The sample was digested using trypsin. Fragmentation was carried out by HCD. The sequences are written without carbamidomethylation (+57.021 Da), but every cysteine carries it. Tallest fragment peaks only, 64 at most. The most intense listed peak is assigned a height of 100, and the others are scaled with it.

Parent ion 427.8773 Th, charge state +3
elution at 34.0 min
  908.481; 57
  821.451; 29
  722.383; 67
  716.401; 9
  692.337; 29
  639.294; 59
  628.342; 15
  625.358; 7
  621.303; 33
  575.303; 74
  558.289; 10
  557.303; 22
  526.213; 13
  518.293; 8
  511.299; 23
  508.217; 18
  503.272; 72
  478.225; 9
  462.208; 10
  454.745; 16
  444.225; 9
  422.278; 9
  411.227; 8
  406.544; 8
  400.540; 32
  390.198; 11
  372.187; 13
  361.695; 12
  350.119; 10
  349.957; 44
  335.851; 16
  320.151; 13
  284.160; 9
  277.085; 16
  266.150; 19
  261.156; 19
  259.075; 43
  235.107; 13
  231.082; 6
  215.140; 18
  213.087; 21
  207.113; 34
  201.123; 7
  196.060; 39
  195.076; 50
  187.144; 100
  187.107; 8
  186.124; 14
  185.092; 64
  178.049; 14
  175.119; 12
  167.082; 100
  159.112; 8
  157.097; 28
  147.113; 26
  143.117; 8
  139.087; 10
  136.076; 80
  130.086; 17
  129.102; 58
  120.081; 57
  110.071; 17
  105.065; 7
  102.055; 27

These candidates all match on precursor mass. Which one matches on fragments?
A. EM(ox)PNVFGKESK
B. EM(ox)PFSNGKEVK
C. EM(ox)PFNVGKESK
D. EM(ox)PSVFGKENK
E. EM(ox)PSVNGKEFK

It's D: EM(ox)PSVFGKENK.

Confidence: 0.99
Fragment annotation:
* 102.055 = a1
* 120.081 = Imm-F
* 129.102 = y1-H2O
* 130.086 = y1-NH3
* 147.113 = y1
* 213.087 = b2-CH4SO
* 259.075 = b2-H2O
* 261.156 = y2
* 266.150 = internal-PSV-H2O
* 277.085 = b2
* 284.160 = internal-PSV
* 335.851 = y9(3+)
* 361.695 = y6(2+)
* 372.187 = y3-H2O
* 390.198 = y3
* 406.544 = parent-CH4SO(3+)
* 411.227 = y7(2+)
* 454.745 = y8(2+)
* 503.272 = y9(2+)
* 518.293 = y4
* 557.303 = y5-H2O
* 558.289 = y5-NH3
* 722.383 = y6
* 821.451 = y7
* 908.481 = y8